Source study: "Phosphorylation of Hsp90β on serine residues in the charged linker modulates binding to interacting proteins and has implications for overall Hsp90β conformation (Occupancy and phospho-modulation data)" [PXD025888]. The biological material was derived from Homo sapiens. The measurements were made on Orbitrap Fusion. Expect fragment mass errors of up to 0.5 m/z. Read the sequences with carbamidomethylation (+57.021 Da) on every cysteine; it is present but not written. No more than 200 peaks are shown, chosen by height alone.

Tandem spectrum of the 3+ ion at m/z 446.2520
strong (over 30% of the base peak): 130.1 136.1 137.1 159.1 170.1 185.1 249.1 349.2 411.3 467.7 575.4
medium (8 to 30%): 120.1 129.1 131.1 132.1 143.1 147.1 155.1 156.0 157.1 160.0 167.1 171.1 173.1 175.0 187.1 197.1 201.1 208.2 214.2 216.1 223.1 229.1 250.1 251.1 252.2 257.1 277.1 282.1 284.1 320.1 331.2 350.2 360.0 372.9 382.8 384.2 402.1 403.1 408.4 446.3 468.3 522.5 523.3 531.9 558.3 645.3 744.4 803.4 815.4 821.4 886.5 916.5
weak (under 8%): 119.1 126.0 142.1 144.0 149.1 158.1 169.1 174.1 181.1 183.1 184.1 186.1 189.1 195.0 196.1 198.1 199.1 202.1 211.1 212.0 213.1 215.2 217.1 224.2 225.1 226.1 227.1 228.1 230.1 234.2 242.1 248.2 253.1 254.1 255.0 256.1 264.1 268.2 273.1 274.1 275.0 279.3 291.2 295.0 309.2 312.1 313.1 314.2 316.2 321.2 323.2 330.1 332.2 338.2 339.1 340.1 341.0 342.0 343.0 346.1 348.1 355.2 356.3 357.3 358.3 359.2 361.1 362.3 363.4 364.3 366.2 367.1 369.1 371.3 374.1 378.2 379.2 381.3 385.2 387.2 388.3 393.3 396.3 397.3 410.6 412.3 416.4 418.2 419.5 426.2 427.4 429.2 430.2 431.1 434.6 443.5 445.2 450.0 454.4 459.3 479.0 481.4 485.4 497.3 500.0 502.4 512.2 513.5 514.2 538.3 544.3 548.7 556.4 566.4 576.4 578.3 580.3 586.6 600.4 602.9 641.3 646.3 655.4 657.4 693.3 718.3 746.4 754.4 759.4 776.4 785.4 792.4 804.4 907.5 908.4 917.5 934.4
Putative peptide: SSYIAASTAK(+8.01)PPK(+8.01) 0.99
PTMs: a heavy SILAC label on K10 and a heavy SILAC label on K13
Molecular formula: C47[13C]12H97N11[15N]4O19
Calculated monoisotopic mass: 1335.7369 Da
Precursor mass error: -2.0 ppm
Backbone bonds with an ion: 11 of 12
Source protein: tRNA (guanine(27)-N(2))-dimethyltransferase (TRMT1L, Q7Z2T5)
Protein positions: 214-226
Taxon: Homo sapiens
Measured neutral mass: 1335.734 Da
Residues the ladder does not order: none
Labelled peaks: 136.1 immonium Y, 147.1 a2, 155.1 y1, 157.1 b2-H2O, 175.0 b2, 249.1 y7³⁺, 252.2 y2, 331.2 y3-H2O, 338.2 b3, 349.2 y3, 350.2 y3 isotope, 372.9 y7²⁺, 408.4 y8²⁺, 468.3 y4-NH3, 485.4 y4, 556.4 y5, 657.4 y6, 744.4 y7, 815.4 y8, 886.5 y9